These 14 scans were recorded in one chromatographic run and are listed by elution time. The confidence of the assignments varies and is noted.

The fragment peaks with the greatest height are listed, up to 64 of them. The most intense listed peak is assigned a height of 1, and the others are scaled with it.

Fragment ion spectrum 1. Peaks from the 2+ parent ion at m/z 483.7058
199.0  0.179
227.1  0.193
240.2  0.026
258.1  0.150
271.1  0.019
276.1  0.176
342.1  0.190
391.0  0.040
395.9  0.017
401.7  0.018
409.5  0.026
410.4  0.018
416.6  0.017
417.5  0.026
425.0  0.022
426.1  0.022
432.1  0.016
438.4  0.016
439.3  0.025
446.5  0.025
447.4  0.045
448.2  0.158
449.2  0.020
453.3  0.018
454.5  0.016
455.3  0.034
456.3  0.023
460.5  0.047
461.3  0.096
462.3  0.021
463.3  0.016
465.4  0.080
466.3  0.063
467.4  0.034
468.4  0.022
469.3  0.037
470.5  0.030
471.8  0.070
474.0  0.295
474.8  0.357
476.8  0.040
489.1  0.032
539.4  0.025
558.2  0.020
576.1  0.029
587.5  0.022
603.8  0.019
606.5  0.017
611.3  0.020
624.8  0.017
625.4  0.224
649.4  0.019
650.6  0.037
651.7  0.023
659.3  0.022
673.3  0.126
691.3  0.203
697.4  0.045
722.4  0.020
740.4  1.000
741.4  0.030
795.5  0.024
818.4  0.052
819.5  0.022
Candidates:
#1 [+26.0157]-AEDFSDEK: 85%
#2 anything else: 15%
PTMs: an acetaldehyde adduct on the N-terminus
Ion assignments: [(740.4, "y6"), (474.8, "p-H2O++"), (625.4, "y5"), (691.3, "b6"), (227.1, "b2"), (342.1, "b3"), (199.0, "a2"), (276.1, "y2"), (258.1, "y2-H2O"), (673.3, "b6-H2O"), (489.1, "b4"), (741.4, "y6 M+1"), (576.1, "b5")]

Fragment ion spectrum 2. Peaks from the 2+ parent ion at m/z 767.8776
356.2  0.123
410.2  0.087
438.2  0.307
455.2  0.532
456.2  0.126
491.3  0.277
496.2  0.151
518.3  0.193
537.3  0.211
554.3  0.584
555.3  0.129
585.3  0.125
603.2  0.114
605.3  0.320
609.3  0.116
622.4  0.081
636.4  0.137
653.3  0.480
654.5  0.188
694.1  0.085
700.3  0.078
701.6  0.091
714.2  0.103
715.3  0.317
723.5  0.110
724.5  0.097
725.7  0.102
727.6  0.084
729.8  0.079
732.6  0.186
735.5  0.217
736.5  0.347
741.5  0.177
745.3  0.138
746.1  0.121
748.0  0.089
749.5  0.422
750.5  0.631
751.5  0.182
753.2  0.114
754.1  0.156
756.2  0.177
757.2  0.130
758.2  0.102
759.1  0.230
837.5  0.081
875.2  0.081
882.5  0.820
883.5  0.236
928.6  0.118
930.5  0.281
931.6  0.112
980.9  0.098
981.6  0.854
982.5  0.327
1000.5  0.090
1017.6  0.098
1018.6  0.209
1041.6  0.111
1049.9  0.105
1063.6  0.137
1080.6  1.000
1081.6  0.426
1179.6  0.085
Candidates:
#1 [+26.0157]-SGANVVVNYSGNEAK: 40%
#2 anything else: 60%
Ion assignments: [(1080.6, "y10"), (981.6, "y9"), (882.5, "y8"), (554.3, "b6"), (455.2, "b5"), (653.3, "b7"), (1081.6, "y10 M+1"), (749.5, "b8-H2O"), (982.5, "y9 M+1"), (605.3, "y6"), (438.2, "b5-NH3"), (930.5, "b9"), (491.3, "y9++"), (883.5, "y8 M+1"), (759.1, "p-H2O++"), (537.3, "b6-NH3"), (518.3, "y5"), (654.5, "b7 M+1"), (636.4, "b7-NH3"), (555.3, "b6 M+1"), (456.2, "b5 M+1"), (356.2, "b4"), (931.6, "b9 M+1"), (1017.6, "b10"), (1000.5, "b10-NH3"), (1179.6, "y11")]

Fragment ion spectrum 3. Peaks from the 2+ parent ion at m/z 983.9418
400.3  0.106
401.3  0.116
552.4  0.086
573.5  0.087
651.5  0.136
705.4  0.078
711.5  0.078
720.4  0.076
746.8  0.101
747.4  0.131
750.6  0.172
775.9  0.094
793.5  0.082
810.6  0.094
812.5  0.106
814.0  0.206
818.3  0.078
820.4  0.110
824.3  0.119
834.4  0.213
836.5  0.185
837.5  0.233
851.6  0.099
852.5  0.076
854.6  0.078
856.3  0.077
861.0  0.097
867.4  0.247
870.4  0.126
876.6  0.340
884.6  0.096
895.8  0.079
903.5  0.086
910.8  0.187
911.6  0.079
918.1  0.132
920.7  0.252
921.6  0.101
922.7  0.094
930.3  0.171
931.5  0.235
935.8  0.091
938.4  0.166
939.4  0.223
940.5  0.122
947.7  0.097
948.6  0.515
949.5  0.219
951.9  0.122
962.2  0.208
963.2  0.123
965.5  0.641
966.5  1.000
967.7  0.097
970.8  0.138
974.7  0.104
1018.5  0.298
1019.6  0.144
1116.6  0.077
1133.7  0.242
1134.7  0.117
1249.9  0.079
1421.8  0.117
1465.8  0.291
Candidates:
#1 [+26.0157]-ANEFRVC[+57.0215]DDC[+57.0215]QATNIK: 65%
#2 anything else: 35%
Ion assignments: [(1018.5, "b8"), (1133.7, "b9"), (931.5, "y8-H2O"), (834.4, "y7"), (814.0, "y13++"), (1019.6, "b8 M+1"), (1134.7, "b9 M+1"), (1421.8, "b11"), (935.8, "y15++"), (903.5, "b7"), (854.6, "b14++"), (711.5, "b11++"), (1116.6, "b9-NH3")]

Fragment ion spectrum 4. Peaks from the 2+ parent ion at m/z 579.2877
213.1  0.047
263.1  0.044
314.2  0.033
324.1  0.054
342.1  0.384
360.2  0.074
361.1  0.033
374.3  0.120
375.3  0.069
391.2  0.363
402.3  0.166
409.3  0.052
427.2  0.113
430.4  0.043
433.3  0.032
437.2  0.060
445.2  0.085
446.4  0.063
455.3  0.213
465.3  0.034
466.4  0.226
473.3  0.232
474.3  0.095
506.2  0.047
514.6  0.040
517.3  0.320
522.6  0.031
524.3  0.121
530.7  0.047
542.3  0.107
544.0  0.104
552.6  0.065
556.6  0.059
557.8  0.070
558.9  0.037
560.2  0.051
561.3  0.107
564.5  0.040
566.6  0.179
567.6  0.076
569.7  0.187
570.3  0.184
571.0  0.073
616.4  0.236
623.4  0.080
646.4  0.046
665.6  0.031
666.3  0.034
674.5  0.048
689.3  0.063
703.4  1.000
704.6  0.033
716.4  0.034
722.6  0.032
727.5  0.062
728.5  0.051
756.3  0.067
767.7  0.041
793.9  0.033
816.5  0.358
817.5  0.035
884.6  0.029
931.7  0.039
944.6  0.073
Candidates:
#1 [+26.0157]-EGEISVDPTGK: 75%
#2 anything else: 25%
Ion assignments: [(703.4, "y7"), (342.1, "b3"), (816.5, "y8"), (517.3, "y5"), (616.4, "y6"), (473.3, "y9++"), (455.3, "b4"), (570.3, "p-H2O++"), (402.3, "y4"), (524.3, "b5-H2O"), (427.2, "a4"), (542.3, "b5"), (623.4, "b6-H2O"), (437.2, "b4-H2O"), (324.1, "b3-H2O"), (213.1, "b2"), (817.5, "y8 M+1"), (314.2, "a3"), (704.6, "y7 M+1")]

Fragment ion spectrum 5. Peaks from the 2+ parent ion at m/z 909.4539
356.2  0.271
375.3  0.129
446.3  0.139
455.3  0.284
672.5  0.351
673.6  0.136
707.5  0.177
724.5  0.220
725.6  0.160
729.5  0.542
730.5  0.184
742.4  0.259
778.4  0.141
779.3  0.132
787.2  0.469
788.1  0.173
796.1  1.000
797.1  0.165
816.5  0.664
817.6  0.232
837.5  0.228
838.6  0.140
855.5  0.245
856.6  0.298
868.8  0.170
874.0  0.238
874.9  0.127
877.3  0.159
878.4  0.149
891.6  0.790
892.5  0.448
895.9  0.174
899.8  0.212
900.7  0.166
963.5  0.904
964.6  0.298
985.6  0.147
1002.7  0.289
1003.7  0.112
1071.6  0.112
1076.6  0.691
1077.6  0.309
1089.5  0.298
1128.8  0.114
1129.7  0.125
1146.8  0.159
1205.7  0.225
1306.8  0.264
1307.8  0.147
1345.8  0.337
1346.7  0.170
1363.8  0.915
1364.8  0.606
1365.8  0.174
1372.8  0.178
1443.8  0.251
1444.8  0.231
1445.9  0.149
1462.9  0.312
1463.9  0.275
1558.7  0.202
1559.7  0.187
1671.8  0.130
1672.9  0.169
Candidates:
#1 [+57.0215]-GIQVGTEIM[+15.9949]SGPEADIK: 60%
#2 anything else: 40%
Ion assignments: [(796.1, "y15++"), (1363.8, "y13"), (963.5, "y9"), (1076.6, "y10"), (816.5, "y8"), (1364.8, "y13 M+1"), (729.5, "y7"), (672.5, "y6"), (1462.9, "y14"), (1077.6, "y10 M+1"), (1089.5, "b10"), (964.6, "y9 M+1"), (455.3, "b4"), (1463.9, "y14 M+1"), (356.2, "b3"), (1306.8, "y12"), (742.4, "b7"), (1443.8, "b14"), (855.5, "b8"), (817.6, "y8 M+1"), (837.5, "b8-H2O"), (1205.7, "y11"), (724.5, "b7-H2O"), (1558.7, "b15"), (1559.7, "b15 M+1"), (730.5, "y7 M+1"), (1372.8, "b13"), (1307.8, "y12 M+1"), (838.6, "b8-H2O M+1"), (446.3, "y4"), (673.6, "y6 M+1"), (1671.8, "b16"), (375.3, "y3"), (1071.6, "b10-H2O")]

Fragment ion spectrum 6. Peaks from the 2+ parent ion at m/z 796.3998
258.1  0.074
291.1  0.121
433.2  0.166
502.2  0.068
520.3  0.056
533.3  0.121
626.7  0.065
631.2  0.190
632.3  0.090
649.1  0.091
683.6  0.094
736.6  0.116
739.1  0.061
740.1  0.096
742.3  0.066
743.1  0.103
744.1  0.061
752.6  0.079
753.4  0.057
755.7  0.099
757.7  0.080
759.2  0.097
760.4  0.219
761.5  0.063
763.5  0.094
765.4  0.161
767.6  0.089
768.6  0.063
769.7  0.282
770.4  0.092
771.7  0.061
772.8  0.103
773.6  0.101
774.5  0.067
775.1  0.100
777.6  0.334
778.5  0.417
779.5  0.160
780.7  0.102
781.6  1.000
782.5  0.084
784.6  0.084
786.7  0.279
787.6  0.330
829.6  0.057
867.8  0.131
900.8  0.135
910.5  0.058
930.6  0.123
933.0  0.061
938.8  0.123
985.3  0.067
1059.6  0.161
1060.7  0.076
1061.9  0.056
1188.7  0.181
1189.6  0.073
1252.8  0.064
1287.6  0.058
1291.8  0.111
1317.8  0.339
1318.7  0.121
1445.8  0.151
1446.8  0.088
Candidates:
#1 [+26.0157]-SLIGERFTEEEQK: 85%
#2 anything else: 15%
PTMs: an acetaldehyde adduct on the N-terminus
Ion assignments: [(1317.8, "b11"), (787.6, "p-H2O++"), (1188.7, "b10"), (1059.6, "b9"), (1445.8, "b12"), (930.6, "b8"), (533.3, "y4"), (1318.7, "b11 M+1"), (740.1, "y12++"), (763.5, "y6"), (683.6, "y11++"), (1446.8, "b12 M+1"), (1060.7, "b9 M+1"), (1189.6, "b10 M+1"), (1252.8, "y10"), (910.5, "y7"), (829.6, "b7")]

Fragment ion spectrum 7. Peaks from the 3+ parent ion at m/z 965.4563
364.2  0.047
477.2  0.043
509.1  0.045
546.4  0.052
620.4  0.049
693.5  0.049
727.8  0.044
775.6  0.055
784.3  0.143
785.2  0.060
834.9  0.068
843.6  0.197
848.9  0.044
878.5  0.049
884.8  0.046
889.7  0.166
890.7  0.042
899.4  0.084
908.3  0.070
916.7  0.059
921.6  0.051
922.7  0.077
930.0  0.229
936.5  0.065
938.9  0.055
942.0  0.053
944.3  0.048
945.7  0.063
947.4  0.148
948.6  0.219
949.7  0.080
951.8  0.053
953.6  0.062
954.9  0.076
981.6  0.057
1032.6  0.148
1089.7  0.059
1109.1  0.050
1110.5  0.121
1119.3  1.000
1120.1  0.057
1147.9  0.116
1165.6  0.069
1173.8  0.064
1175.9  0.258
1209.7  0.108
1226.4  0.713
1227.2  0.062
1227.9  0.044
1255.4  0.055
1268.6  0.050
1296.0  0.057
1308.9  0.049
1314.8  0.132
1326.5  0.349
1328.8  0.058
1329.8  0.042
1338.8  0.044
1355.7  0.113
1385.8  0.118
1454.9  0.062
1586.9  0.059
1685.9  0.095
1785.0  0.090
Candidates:
#1 [+57.0215]-GESITIPVAHGEGNFYC[+57.0215]DDETLATLK: 20%
#2 GE[+57.0215]SITIPVAHGEGNFYC[+57.0215]DDETLATLK: 15%
#3 anything else: 65%
Ion assignments, taking the likeliest candidate: [(1119.3, "y20++"), (1226.4, "y22++"), (1326.5, "y24++"), (1175.9, "y21++ or b21++"), (784.3, "y21+++ or b15++"), (1110.5, "y20-NH3++ or y20-H2O++"), (1165.6, "y10"), (936.5, "b17-H2O++"), (945.7, "b17++"), (1328.8, "y11"), (1329.8, "y11 M+1")]

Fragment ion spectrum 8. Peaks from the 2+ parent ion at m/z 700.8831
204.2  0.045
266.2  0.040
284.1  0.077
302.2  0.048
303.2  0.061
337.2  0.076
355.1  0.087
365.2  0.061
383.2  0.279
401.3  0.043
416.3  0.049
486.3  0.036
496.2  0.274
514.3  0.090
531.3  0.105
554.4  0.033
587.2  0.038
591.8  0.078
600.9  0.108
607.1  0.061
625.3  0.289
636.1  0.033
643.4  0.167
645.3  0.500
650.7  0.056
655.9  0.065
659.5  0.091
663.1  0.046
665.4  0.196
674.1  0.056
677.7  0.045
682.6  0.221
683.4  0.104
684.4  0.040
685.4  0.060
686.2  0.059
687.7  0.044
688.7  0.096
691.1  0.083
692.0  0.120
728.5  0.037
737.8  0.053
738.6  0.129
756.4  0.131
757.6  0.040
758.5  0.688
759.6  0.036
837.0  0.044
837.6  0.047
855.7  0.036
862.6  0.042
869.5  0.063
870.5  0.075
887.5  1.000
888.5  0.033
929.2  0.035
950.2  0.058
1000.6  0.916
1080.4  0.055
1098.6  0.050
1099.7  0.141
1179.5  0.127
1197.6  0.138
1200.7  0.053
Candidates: none found

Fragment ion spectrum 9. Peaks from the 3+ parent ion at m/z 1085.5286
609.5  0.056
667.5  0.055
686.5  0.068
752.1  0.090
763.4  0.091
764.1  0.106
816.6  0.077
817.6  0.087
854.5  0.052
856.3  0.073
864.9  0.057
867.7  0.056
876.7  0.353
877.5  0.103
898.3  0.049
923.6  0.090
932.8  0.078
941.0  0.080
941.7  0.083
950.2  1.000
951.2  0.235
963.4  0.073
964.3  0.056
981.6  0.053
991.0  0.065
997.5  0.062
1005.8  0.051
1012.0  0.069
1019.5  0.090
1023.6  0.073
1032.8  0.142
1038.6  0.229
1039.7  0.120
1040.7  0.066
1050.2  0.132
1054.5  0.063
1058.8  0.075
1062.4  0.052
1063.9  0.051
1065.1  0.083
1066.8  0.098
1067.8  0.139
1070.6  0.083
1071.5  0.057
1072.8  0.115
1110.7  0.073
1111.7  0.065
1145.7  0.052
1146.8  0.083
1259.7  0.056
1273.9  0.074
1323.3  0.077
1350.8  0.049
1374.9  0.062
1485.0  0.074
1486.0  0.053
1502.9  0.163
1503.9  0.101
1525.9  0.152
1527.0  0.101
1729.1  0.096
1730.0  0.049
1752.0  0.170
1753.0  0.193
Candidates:
#1 QRGPIDGSWIYTQPEPYNIN[+0.9840]GETVQVYK picked at isotope +1: 55%
#2 QRGPIDGSWIYTQPEPYN[+0.9840]IN[+0.9840]GETVQVYK: 15%
#3 QRGPIDGSWIYTQ[+0.9840]PEPYNIN[+0.9840]GETVQVYK: 10%
#4 anything else: 20%
Ion assignments, taking the likeliest candidate: [(876.7, "y15++"), (1038.6, "y9"), (1753.0, "y15 M+1"), (1752.0, "y15"), (1502.9, "b13"), (1525.9, "y13"), (1039.7, "y9 M+1"), (1072.8, "y18++"), (1503.9, "b13 M+1"), (1527.0, "y13 M+1"), (1729.1, "b15"), (763.4, "y13++"), (752.1, "b13++"), (923.6, "y8"), (1273.9, "b11"), (1110.7, "b10"), (1374.9, "b12"), (997.5, "b9"), (864.9, "b15++"), (867.7, "y15-H2O++"), (667.5, "b6"), (1730.0, "b15 M+1")]

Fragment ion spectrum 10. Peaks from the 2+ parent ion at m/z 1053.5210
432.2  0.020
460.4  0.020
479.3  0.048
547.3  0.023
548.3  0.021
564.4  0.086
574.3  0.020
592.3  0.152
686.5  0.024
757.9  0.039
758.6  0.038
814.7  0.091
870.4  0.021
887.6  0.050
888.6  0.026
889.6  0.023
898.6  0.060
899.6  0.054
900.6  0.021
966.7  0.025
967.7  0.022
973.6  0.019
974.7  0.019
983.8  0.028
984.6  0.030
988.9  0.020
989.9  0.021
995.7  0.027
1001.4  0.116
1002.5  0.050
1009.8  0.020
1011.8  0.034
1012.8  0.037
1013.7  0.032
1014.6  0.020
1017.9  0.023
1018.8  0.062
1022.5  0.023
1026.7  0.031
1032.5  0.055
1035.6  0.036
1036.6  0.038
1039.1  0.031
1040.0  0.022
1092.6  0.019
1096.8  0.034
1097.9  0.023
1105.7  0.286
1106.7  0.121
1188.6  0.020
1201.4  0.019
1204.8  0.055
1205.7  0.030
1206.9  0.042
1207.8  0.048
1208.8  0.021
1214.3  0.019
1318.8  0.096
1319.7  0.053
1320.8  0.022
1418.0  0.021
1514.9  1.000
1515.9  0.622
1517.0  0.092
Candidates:
#1 YAEDIPVNVSMNEAIELAK: 99%
PTMs: none; Molecular formula: C92H148N22O32S; Peptide ends: one end was not made by the enzyme
Ion assignments: [(1514.9, "y14"), (1515.9, "y14 M+1"), (1105.7, "y10"), (592.3, "b5"), (1106.7, "y10 M+1"), (1001.4, "b9"), (1318.8, "y12"), (814.7, "y15++"), (564.4, "a5"), (1204.8, "y11"), (1319.7, "y12 M+1"), (887.6, "y8"), (1002.5, "b9 M+1"), (479.3, "b4"), (1205.7, "y11 M+1"), (984.6, "b9-NH3"), (888.6, "y8 M+1"), (1418.0, "y13"), (460.4, "y4"), (574.3, "b5-H2O")]

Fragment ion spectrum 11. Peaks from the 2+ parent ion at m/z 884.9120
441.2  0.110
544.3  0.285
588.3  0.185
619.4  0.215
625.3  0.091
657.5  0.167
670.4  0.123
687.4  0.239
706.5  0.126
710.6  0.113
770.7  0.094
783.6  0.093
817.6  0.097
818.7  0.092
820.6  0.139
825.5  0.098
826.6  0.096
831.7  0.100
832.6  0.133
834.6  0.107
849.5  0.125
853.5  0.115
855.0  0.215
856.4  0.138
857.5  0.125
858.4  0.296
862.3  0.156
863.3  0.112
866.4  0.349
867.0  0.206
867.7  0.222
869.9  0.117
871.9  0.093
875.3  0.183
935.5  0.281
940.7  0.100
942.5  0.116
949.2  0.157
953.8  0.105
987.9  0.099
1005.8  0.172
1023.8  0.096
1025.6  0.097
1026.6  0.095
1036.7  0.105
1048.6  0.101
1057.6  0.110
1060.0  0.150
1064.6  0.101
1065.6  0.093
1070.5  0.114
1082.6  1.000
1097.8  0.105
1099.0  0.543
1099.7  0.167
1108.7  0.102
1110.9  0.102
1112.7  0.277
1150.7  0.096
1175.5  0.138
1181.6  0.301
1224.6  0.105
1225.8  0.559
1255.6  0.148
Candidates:
#1 [+26.0157]-QGNDFVFDNSPDFLK: 90%
PTMs: an acetaldehyde adduct on the N-terminus
Ion assignments: [(1082.6, "y9"), (1181.6, "y10"), (935.5, "y8"), (687.4, "b6"), (619.4, "y5"), (588.3, "b5"), (820.6, "y7"), (706.5, "y6"), (670.4, "b6-NH3"), (441.2, "b4"), (1064.6, "y9-H2O")]

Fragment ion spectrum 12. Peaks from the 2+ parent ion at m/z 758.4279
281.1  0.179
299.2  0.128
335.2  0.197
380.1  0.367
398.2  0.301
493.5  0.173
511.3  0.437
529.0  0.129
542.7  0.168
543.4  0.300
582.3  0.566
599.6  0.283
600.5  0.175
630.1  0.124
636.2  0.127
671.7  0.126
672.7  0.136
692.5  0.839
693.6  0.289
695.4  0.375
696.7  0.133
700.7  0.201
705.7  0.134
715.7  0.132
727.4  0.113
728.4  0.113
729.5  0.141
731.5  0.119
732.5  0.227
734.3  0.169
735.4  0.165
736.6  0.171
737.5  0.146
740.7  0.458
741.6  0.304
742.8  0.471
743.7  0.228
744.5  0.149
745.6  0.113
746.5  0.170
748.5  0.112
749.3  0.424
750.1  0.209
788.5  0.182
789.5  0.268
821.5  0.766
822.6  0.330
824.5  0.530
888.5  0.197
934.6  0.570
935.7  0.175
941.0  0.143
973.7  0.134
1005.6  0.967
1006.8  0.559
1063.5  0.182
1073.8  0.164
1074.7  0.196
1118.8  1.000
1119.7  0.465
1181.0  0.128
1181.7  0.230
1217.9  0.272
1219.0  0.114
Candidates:
#1 [+26.0157]-NGTVIALEPFISTK: 85%
#2 anything else: 15%
PTMs: an acetaldehyde adduct on the N-terminus
Ion assignments: [(1118.8, "y10"), (1005.6, "y9"), (692.5, "y6"), (821.5, "y7"), (934.6, "y8"), (582.3, "b6"), (1006.8, "y9 M+1"), (824.5, "b8"), (1119.7, "y10 M+1"), (511.3, "b5"), (749.3, "p-H2O++"), (695.4, "b7"), (822.6, "y7 M+1"), (398.2, "b4"), (693.6, "y6 M+1"), (1217.9, "y11"), (1181.7, "b11"), (335.2, "y3"), (935.7, "y8 M+1"), (299.2, "b3"), (1219.0, "y11 M+1")]

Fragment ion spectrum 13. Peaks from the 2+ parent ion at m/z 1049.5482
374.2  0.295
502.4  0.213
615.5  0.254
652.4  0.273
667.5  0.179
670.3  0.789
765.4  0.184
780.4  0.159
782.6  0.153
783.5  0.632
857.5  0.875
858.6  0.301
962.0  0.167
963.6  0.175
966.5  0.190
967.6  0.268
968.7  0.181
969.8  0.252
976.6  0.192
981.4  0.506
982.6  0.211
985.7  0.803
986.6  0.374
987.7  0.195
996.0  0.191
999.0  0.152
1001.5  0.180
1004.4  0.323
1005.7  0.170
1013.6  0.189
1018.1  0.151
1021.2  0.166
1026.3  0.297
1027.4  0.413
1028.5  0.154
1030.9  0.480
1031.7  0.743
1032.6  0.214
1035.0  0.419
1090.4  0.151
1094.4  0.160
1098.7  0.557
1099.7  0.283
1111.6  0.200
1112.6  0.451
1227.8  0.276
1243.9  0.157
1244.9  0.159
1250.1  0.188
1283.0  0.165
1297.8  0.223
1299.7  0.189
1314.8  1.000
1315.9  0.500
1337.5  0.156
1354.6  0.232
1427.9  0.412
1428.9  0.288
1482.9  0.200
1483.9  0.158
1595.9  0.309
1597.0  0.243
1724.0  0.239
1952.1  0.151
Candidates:
#1 YPLSPGLMAGQ[+0.9840]AGALLHLC[+57.0215]K: 20%
#2 YPLSPGLMAGQAGALLHLC[+57.0215]K picked at isotope +1: 10%
#3 anything else: 70%
Ion assignments, taking the likeliest candidate: [(670.3, "y5"), (783.5, "y6"), (374.2, "b3"), (652.4, "y5-H2O"), (615.5, "b6"), (982.6, "y9"), (1111.6, "y10"), (976.6, "b19++"), (765.4, "y6-H2O"), (1952.1, "b19")]

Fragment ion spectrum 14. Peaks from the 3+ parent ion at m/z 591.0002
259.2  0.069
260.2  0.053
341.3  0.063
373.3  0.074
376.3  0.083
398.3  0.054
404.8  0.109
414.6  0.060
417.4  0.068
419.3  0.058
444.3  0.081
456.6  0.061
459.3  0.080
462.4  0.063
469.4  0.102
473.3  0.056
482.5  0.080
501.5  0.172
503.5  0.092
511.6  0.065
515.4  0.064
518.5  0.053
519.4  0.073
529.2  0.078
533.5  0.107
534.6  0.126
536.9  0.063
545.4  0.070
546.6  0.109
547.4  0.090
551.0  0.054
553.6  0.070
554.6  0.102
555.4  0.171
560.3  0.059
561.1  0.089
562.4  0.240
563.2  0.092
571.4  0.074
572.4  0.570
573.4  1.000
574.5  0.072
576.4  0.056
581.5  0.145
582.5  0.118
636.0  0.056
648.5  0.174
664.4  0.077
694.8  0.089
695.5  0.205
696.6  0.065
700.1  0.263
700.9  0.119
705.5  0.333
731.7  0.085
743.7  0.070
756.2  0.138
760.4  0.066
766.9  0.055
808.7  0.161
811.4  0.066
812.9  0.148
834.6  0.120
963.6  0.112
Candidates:
#1 [+26.0157]-IVLDDLIEEGFGALIK: 70%
#2 anything else: 30%
Ion assignments: [(705.5, "y7"), (700.1, "b13++"), (562.4, "b10++"), (695.5, "b6"), (648.5, "y6"), (501.5, "y5"), (808.7, "b7"), (834.6, "y8"), (963.6, "y9"), (469.4, "b8++"), (444.3, "y4"), (482.5, "y9++"), (664.4, "b12++"), (696.6, "b6 M+1"), (636.0, "b11++")]

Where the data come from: Biological source: Bacillus subtilis subsp. subtilis str. 168. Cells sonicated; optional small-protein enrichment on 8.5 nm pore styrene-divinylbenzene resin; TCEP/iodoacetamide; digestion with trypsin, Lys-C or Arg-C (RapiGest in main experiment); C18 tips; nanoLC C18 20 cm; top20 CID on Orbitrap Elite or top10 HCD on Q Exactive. Sample details: strain: 168 trp+; material: cells (intracellular proteins); extract: Lys-C digest; method: LTQ Orbitrap Elite, CID. Enzyme: trypsin. Peptides were fragmented with CID. MS2 resolution: low (0.5 m/z tolerance).